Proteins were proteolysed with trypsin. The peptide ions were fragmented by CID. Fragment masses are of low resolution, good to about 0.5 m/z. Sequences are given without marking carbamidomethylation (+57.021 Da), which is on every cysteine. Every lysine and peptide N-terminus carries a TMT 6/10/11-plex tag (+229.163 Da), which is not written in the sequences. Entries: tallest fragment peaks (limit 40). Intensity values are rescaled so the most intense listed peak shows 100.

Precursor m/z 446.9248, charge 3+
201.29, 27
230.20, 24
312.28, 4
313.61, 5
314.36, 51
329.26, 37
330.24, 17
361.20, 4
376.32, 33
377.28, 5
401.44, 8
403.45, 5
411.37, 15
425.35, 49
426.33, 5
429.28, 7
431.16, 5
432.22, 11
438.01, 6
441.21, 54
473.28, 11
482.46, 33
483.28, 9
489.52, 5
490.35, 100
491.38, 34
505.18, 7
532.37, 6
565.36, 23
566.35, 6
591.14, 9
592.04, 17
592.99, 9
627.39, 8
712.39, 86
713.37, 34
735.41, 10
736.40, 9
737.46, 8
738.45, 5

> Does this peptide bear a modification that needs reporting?
No, nothing to report.

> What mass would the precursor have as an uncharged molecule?
1337.753 Da, found by subtracting 1.00728 from the m/z and multiplying the difference by 3.

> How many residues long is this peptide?
Its length is 7 residues.

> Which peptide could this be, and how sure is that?
TYAFHNK
Probability: 0.95

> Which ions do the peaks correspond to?
490.35 = y2 | 712.39 = b4 | 441.21 = parent-18^3+ | 314.36 = y3^2+ | 425.35 = b5^2+ | 491.38 = y2 iso1 | 713.37 = b4 iso1 | 376.32 = y1 | 482.46 = b6^2+ | 565.36 = b3 | 473.28 = y2-17 or b6-18^2+ | 627.39 = y3 | 566.35 = b3 iso1 | 377.28 = y1 iso1

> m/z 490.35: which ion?
Ion y2 is the peak at m/z 490.35: the last 2 residues (NK), charge 1+.

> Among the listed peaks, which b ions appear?
b3, b4, b5 and b6.

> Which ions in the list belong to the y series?
y1, y2 and y3.

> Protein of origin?
Serpin B10 (SERPINB10, P48595), residues 119 to 125.